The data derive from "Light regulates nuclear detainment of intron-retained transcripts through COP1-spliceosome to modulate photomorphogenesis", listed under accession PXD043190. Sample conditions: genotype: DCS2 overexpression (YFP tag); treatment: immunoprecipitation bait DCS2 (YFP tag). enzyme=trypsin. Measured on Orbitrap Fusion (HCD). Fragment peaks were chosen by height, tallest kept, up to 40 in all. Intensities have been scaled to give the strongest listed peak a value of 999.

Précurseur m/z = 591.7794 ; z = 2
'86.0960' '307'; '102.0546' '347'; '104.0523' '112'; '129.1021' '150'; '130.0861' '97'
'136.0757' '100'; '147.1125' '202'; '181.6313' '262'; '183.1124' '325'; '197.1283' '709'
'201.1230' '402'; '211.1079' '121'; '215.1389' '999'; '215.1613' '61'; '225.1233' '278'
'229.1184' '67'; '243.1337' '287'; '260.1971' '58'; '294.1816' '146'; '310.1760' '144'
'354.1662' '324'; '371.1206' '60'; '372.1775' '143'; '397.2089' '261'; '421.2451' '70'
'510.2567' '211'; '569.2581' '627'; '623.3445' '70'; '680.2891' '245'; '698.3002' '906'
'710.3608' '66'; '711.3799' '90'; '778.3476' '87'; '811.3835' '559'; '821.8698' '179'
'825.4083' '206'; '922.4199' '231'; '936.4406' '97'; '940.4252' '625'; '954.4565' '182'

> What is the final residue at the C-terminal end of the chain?
K = lysine.

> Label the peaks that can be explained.
y1+ 147.11, y2+ 310.18, y3+ 397.21, y5+ 569.26, y6+ 698.30, y7+ 811.38, y8+ 940.43, b2+ 243.13, b3+ 372.18, y1-H2O+ 129.10, y1-NH3+ 130.09, y6-H2O+ 680.29, y8-H2O+ 922.42, b2-H2O+ 225.12, b3-H2O+ 354.17, a1+ 102.05, a2+ 215.14, imm L/I 86.10, imm Y 136.08

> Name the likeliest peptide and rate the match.
ELEIEGDSYK, 99%